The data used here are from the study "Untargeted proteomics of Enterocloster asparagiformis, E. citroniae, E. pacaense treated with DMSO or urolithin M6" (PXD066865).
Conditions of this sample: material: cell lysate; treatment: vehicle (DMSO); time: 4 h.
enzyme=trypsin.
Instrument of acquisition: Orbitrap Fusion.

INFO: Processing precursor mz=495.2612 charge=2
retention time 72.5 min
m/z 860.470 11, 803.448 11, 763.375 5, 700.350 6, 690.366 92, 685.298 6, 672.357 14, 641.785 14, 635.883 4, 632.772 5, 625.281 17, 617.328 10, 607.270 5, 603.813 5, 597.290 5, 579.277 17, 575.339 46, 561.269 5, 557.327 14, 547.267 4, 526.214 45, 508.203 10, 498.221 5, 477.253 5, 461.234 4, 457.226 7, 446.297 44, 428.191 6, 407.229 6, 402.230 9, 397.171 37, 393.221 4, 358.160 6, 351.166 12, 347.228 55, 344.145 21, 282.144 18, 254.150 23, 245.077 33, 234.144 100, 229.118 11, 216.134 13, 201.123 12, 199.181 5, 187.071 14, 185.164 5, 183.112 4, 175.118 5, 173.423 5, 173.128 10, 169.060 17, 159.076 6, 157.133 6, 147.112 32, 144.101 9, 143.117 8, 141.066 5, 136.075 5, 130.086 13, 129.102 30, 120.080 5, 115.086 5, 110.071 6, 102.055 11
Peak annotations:
102.055 → a1
129.102 → y1-H2O
130.086 → y1-NH3
147.112 → y1
159.076 → a2
169.060 → b2-H2O
173.128 → int(IS-CO)
183.112 → int(IS-H2O)
187.071 → b2
201.123 → int(IS)
216.134 → y2-H2O
229.118 → int(LD)
234.144 → y2
245.077 → int(DE)
282.144 → b3-H2O
344.145 → int(DEV)
347.228 → y3
358.160 → int(LDE)
393.221 → y7-H2O^2
397.171 → b4-H2O
402.230 → y7^2
446.297 → y4
457.226 → int(LDEV)
526.214 → b5-H2O
557.327 → y5-H2O
575.339 → y5
625.281 → b6-H2O
672.357 → y6-H2O
690.366 → y6
803.448 → y7
860.470 → y8
Best hit: EGLDEVISK [99%]
Modified residues: none
Elemental formula: C42H72N10O17
Calculated monoisotopic mass: 988.5077 Da
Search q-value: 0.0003
Measured neutral mass: 988.508 Da